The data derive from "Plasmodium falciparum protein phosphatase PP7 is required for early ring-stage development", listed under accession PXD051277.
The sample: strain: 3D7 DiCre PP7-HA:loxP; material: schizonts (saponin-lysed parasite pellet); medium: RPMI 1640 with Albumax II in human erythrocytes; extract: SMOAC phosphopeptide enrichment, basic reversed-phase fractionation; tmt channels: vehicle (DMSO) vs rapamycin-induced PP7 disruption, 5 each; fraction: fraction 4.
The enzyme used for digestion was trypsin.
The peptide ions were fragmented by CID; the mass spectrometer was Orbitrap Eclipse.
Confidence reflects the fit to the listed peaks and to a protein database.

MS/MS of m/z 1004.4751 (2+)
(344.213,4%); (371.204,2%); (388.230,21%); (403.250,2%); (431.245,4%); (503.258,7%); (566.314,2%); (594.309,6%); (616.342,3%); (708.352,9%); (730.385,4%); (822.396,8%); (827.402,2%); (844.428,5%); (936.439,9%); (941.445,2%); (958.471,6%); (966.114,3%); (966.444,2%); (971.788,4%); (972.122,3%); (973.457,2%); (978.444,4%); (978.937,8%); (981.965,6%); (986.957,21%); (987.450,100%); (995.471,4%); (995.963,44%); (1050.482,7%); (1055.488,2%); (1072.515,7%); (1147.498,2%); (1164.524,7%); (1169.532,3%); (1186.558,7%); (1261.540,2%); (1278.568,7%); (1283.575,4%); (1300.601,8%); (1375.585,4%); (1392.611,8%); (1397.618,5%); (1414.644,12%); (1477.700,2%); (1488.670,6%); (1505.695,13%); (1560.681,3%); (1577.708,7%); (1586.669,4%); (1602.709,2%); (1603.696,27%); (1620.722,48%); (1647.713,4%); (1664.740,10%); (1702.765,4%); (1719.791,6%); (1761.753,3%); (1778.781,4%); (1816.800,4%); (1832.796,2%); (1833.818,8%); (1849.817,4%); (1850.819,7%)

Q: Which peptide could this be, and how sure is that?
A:
  [TMT6plex]-NSYNNNNNNNIDVNR - secure, 99%

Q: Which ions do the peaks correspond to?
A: 388.230 is y3; 503.258 is y4; 616.342 is y5; 730.385 is y6; 844.428 is y7; 958.471 is y8; 1072.515 is y9; 1186.558 is y10; 1300.601 is y11; 1414.644 is y12; 1577.708 is y13; 1664.740 is y14; 344.213 is b1; 431.245 is b2; 594.309 is b3; 708.352 is b4; 822.396 is b5; 936.439 is b6; 1050.482 is b7; 1164.524 is b8; 1278.568 is b9; 1392.611 is b10; 1505.695 is b11; 1620.722 is b12; 1719.791 is b13; 1833.818 is b14; 371.204 is y3-NH3; 827.402 is y7-NH3; 941.445 is y8-NH3; 1055.488 is y9-NH3; 1169.532 is y10-NH3; 1283.575 is y11-NH3; 1397.618 is y12-NH3; 1560.681 is y13-NH3; 1647.713 is y14-NH3; 1147.498 is b8-NH3; 1261.540 is b9-NH3; 1375.585 is b10-NH3; 1488.670 is b11-NH3; 1602.709 is b12-H2O; 1603.696 is b12-NH3; 1702.765 is b13-NH3; 1816.800 is b14-NH3; 403.250 is a2; 566.314 is a3; 1477.700 is a11; 995.471 is parent-H2O^2+; 995.963 is parent-NH3^2+

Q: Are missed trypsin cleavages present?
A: Count: 0.

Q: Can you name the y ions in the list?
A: y3, y4, y5, y6, y7, y8, y9, y10, y11, y12, y13 and y14.

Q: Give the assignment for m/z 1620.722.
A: The identity of the m/z 1620.722 peak is b12: the first 12 residues (NSYNNNNNNNID), charge 1+.